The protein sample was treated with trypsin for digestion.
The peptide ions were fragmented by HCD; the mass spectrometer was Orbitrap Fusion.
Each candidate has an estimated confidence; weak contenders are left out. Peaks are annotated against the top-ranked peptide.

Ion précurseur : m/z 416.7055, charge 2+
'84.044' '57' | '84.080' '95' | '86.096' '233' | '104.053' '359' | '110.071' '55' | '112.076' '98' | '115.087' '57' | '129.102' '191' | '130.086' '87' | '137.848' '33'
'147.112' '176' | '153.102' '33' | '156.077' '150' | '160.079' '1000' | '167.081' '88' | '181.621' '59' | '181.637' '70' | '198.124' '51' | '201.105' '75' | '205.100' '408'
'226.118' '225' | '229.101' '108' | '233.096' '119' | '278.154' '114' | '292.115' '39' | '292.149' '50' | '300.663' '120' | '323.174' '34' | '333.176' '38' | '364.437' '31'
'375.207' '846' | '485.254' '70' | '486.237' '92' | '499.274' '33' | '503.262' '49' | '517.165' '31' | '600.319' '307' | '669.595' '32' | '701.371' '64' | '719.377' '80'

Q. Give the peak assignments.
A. 147.112 -> y1, 278.154 -> y2, 375.207 -> y3, 503.262 -> y4, 600.319 -> y5, 300.663 -> y5(2+), 701.371 -> y6, 233.096 -> b2, 129.102 -> y1-18, 130.086 -> y1-17, 485.254 -> y4-18, 486.237 -> y4-17, 292.149 -> y5-17(2+), 205.100 -> a2, 198.124 -> internal PQ-28, 201.105 -> internal PM-28, 226.118 -> internal PQ, 229.101 -> internal PM, 323.174 -> internal PQP, 84.044 -> immonium Q-17, 84.080 -> immonium K-17, 104.053 -> immonium M

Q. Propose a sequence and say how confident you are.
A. MTPQPMK, 99%

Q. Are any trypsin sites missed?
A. The peptide contains none.

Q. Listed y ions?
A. y1, y2, y3, y4, y5 and y6.

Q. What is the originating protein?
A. Eukaryotic translation initiation factor 2 subunit alpha homolog (At2g40290, Q9SIZ2), residues 200 to 206 (shared; other genes: 3).

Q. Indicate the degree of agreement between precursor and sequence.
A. -2.2 ppm, based on a calculated m/z of 416.7064.